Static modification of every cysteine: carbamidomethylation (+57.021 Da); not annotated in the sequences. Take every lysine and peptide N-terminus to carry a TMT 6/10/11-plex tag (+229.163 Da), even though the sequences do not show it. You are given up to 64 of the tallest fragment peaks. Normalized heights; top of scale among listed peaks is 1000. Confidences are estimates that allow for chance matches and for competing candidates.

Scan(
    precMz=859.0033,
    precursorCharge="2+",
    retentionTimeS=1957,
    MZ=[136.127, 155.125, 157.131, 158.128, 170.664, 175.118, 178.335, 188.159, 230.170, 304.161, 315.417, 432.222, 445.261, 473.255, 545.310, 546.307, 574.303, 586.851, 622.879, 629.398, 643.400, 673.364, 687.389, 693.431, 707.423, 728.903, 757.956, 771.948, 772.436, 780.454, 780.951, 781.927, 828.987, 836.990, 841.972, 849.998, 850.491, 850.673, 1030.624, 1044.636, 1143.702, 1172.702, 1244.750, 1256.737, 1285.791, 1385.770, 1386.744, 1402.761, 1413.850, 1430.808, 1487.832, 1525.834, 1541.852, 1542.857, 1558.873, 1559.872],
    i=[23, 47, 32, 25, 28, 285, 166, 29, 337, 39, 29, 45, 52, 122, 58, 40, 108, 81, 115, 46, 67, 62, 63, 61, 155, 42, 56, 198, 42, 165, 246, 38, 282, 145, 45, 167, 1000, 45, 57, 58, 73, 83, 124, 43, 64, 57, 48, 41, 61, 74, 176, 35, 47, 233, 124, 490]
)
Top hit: GGETIKQLQER (confidence 0.99)
Formula: C68[13C]8H131N19[15N]2O23 | Theoretical neutral mass: 1715.9936 Da | Explained intensity: 56% | Bond coverage: 9 of 10 | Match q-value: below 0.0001 | Measured neutral mass: 1715.992 Da
Explained peaks: 850.491 [precursor-NH3++], 230.170 [intact tag], 175.118 [y1+], 771.948 [b10++], 849.998 [precursor-H2O++], 707.423 [b9++], 1244.750 [y8+], 473.255 [b3+], 622.879 [y8++], 574.303 [b4+], 1172.702 [b7+], 586.851 [b7++], 1430.808 [y10+], 1143.702 [y7+], 643.400 [b8++], 1285.791 [b8+], 687.389 [b5+], 673.364 [y5+], 1413.850 [b9+], 1044.636 [b6+], 545.310 [y4+], 1030.624 [y6+], 445.261 [a3+], 432.222 [y3+], 546.307 [a4+], 304.161 [y2+], 1525.834 [b10-NH3+]

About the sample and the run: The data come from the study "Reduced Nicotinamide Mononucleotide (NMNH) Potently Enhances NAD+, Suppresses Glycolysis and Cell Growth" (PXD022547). Organism: Homo sapiens. Conditions of this sample: material: cultured cells. Proteolysis was carried out with trypsin. Acquisition details: instrument Orbitrap Fusion Lumos, fragmentation HCD.